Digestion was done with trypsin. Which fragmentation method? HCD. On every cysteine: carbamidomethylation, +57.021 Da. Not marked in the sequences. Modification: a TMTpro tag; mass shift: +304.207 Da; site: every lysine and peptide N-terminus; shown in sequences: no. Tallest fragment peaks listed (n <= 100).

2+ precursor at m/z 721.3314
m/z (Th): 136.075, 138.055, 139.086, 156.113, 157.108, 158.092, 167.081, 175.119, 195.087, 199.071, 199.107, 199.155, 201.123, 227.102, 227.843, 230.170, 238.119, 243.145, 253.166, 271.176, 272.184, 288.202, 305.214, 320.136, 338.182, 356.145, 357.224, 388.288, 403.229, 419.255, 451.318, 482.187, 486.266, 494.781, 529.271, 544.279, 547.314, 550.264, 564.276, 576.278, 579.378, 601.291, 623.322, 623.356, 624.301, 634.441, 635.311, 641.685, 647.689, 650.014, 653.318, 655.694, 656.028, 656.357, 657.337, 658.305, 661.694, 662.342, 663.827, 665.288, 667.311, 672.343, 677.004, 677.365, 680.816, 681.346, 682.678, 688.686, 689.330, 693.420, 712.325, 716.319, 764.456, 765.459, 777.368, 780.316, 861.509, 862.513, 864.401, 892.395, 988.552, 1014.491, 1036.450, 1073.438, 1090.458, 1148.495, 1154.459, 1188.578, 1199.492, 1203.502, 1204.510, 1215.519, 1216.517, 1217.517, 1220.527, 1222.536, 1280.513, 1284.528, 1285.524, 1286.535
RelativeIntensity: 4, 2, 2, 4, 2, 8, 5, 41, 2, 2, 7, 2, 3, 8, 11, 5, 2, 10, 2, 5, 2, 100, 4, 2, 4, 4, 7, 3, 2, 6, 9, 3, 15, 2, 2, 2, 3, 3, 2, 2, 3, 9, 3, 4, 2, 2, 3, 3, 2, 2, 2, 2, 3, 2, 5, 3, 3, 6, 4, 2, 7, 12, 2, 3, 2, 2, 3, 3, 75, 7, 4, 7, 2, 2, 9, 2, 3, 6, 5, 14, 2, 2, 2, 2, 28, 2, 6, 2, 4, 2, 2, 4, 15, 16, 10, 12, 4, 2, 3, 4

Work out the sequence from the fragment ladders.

At charge 2+, a precursor m/z of 721.3314 gives a neutral mass of 1440.648 Da.

The y series goes from the C-terminus, and its starting value is water plus a proton (19.018):
y1 175.119: +156.101 = R
y2 288.202: +113.083 = L/I
y3 403.229: +115.027 = D
y4 550.264: +147.035 = M(+15.99)
y5 665.288: +115.024 = D
y6 780.316: +115.028 = D
Remainder from the last y ion to MH+: 661.34 = a gap, left open

b series | from N-terminus | start H+ (1.007):
b1 419.255: +418.248 = N with the terminal +304.21
b2 547.314: +128.059 = Q
b3 662.342: +115.028 = D
b4 777.368: +115.026 = D
b5 892.395: +115.027 = D
b7 1154.459: +262.064 = tentatively D + M(+15.99), or M + M, order unknown
What remains between the final b ion and the whole peptide (MH+, less water)? 269.19 = tentatively L/I + R, order unknown

The peptide matched here is NQDDDM(ox)DIR; its mass is calculated as 1440.648 Da. Telling L from I takes more than these masses.

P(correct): 99%
Fragment matches: y1-18 (157.108); y1-17 (158.092); y1 (175.119); y2-17 (271.176); y2 (288.202); whole tag (305.214); y3 (403.229); b1 (419.255); y4-64 (486.266); b2 (547.314); y4 (550.264); y5-64 (601.291); b3 (662.342); y5 (665.288); precursor-64^2 (689.330); precursor-18^2 (712.325); y6-64 (716.319); b4 (777.368); y6 (780.316); a5 (864.401); b5 (892.395); b7-64 (1090.458); b7 (1154.459)